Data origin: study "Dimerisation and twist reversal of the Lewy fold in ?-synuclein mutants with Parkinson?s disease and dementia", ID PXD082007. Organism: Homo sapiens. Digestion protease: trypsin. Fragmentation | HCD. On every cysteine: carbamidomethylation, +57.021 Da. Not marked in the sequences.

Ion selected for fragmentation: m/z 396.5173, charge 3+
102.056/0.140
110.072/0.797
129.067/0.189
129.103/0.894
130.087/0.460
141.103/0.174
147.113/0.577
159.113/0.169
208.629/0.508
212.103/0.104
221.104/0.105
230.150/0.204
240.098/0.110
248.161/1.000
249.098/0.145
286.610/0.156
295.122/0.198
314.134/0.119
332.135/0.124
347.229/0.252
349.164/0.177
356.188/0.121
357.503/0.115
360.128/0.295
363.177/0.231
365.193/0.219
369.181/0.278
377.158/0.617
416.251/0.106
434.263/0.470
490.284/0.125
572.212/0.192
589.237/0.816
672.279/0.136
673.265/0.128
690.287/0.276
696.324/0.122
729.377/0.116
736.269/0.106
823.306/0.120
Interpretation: EQHPDM[Oxidation]SVTK
ID confidence: very strong
Modifications: oxidation on M6
Calculated monoisotopic mass: 1186.5288 Da
Precursor mass error: +1.0 ppm
Cleavages seen: 5 of 9
Order not shown by the fragments: E1-P4, D5-M6
What each peak is:
- y2, 248.161
- y1-H2O, 129.103
- b5-H2O, 589.237
- imm H, 110.072
- b3-H2O, 377.158
- y1, 147.113
- y4-H2O++, 208.629
- y4, 434.263
- y1-NH3, 130.087
- b6-CH4SO, 690.287
- y3, 347.229
- internal-QHP, 363.177
- y2-H2O, 230.150
- b5-H2O++, 295.122
- a1, 102.056
- y6, 696.324
- b7-H2O, 823.306
- y7-CH4SO, 729.377
- b2-H2O, 240.098
- y4-H2O, 416.251
- b6-H2O, 736.269